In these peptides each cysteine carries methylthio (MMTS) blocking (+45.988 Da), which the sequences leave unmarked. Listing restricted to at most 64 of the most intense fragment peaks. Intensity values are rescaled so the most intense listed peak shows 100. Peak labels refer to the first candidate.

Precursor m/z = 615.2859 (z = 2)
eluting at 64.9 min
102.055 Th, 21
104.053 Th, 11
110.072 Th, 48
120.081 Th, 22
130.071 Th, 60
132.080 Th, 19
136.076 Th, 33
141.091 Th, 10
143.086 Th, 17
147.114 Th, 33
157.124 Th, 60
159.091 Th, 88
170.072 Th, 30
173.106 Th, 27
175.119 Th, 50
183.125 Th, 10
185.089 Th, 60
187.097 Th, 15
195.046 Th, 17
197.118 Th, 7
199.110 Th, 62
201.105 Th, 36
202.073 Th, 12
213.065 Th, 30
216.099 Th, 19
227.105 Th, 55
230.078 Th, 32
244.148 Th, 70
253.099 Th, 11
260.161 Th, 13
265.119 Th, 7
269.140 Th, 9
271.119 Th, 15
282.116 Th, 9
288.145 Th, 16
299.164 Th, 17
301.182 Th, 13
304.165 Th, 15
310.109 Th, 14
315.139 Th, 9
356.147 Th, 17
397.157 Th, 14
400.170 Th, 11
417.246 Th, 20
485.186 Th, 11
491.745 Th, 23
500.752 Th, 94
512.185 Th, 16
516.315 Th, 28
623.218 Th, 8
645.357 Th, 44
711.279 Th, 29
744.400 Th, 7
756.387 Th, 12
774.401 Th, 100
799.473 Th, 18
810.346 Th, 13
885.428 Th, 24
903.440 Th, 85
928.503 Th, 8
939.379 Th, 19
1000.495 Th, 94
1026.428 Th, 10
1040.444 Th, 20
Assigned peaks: 102.055 (immonium E), 175.119 (y1), 230.078 (b2), 304.165 (y2), 356.147 (int(PEE)), 417.246 (y3), 485.186 (int(PEEE)), 491.745 (y8-18^2), 500.752 (y8^2), 516.315 (y4), 645.357 (y5), 756.387 (y6-18), 774.401 (y6), 885.428 (y7-18), 903.440 (y7), 1000.495 (y8)
Proposed peptide: DNPEEEVLER
Confidence in the match: 0.99
Other possibilities: none close
Theoretical neutral mass: 1228.5572 Da
Intensity explained: 37%
Cleavages seen: 8 of 9
Protein: Joining chain of multimeric IgA and IgM (JCHAIN, E1BY93)
Stretches of unproven order: D1-N2
Looks chimeric with: WTEVAQDCTK (2+, m/z 613.76): 147.114 (y1), 397.157 (y3), 512.185 (y4), 711.279 (y6), 810.346 (y7), 1040.444 (y9)

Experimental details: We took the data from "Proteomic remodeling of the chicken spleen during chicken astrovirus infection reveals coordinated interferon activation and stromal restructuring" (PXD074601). The specimen is from Gallus gallus. The sample: strain: specific-pathogen-free White Leghorn; material: spleen; time: 4 days post-infection. Digestion enzyme: trypsin. Spectra from Q Exactive.